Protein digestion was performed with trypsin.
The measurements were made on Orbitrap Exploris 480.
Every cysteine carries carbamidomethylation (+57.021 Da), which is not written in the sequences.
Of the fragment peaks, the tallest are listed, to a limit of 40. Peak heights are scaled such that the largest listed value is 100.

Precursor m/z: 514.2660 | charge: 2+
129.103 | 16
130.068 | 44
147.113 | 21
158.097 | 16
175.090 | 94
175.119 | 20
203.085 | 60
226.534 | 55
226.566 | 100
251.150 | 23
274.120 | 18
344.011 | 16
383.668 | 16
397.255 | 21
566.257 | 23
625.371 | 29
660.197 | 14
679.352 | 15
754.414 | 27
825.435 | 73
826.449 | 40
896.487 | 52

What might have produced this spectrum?
MAAEVEHIK, probability 99%

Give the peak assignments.
y1-H2O = 129.103, y1 = 147.113, a2 = 175.090, b2 = 203.085, int HI = 251.150, b3 = 274.120, y3 = 397.255, y5 = 625.371, y6 = 754.414, y7 = 825.435, y8 = 896.487

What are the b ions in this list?
b2 and b3.

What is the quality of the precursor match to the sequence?
The calculated m/z equals 514.2657; accordingly, the error equals +0.6 ppm.

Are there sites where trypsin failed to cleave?
There are none.